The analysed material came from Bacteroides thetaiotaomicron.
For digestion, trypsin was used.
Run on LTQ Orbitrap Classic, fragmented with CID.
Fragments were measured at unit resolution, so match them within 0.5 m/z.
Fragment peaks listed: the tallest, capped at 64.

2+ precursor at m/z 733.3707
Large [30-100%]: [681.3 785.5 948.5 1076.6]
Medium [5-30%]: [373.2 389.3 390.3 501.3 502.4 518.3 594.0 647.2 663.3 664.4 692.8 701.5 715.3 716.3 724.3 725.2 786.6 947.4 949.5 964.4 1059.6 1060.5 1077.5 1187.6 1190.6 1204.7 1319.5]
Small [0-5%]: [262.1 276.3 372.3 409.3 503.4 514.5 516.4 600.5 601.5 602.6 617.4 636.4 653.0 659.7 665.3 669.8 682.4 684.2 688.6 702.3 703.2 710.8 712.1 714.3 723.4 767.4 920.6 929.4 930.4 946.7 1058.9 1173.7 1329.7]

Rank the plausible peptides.
M[+15.9949]NQQYPSVLLEK
Assignment confidence: secure, 99%

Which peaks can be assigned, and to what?
276.3 → y2
389.3 → y3
502.4 → y4
601.5 → y5
785.5 → y7
948.5 → y8
1076.6 → y9
1204.7 → y10
262.1 → b2
390.3 → b3
518.3 → b4
681.3 → b5
964.4 → b8
1190.6 → b10
1319.5 → b11
767.4 → y7-H2O
1059.6 → y9-NH3
1187.6 → y10-NH3
373.2 → b3-NH3
501.3 → b4-NH3
663.3 → b5-H2O
664.4 → b5-NH3
947.4 → b8-NH3
1173.7 → b10-NH3
724.3 → precursor-H2O++
725.2 → precursor-NH3++
503.4 → y4 M+1
665.3 → b5-NH3 M+1
682.4 → b5 M+1
786.6 → y7 M+1
949.5 → y8 M+1

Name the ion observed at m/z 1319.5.
Peak m/z 1319.5 -> b11: the first 11 residues (MNQQYPSVLLE), charge 1+.